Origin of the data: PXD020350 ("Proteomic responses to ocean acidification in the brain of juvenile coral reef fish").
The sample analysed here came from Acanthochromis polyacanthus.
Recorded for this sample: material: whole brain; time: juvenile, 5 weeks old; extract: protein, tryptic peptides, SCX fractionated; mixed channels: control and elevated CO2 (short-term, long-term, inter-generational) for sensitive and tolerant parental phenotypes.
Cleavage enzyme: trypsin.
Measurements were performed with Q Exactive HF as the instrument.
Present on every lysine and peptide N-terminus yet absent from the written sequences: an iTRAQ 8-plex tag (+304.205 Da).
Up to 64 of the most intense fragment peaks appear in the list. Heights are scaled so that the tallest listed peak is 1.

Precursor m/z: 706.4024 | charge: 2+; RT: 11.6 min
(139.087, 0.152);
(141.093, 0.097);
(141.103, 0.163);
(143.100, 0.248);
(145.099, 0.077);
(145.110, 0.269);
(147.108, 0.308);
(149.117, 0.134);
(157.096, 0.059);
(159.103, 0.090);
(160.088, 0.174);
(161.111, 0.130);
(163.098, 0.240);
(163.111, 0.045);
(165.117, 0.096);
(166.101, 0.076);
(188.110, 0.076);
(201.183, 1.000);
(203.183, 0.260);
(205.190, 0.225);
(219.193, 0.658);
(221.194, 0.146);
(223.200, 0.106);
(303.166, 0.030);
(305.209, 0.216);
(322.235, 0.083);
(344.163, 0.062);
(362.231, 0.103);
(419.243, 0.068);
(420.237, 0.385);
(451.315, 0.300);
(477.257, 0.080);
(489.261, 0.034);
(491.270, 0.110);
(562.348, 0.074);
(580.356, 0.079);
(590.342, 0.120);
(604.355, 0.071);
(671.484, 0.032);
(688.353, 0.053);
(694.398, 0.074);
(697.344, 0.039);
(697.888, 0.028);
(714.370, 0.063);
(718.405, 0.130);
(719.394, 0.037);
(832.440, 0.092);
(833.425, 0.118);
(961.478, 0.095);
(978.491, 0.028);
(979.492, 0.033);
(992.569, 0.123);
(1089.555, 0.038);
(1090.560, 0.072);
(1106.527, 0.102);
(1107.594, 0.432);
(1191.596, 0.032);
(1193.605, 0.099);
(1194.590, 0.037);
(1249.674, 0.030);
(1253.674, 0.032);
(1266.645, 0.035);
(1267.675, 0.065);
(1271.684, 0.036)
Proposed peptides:
#1 DGLQNEK, good
#2 GELNNEK, speculative
Different peptides fit this precursor.
Modified residues: only the fixed ones
Chemical formula: C46[13C]14H102N16[15N]2O20
Calculated monoisotopic mass: 1410.7928 Da
Matched intensity: 21%
Cleavages seen: 6 of 6
Stretches of unproven order: none
Matched peaks under the best match: 451.315 [y1 +K]; 580.356 [y2 +E]; 694.398 [y3 +N]; 992.569 [y6 +GLQ]; 420.237 [b1 +D]; 477.257 [b2 +G]; 590.342 [b3 +L]; 718.405 [b4 +Q]; 832.440 [b5 +N]; 961.478 [b6 +E]; 562.348 [a3]; 697.888 [p-NH3 2+]; 305.209 [intact tag]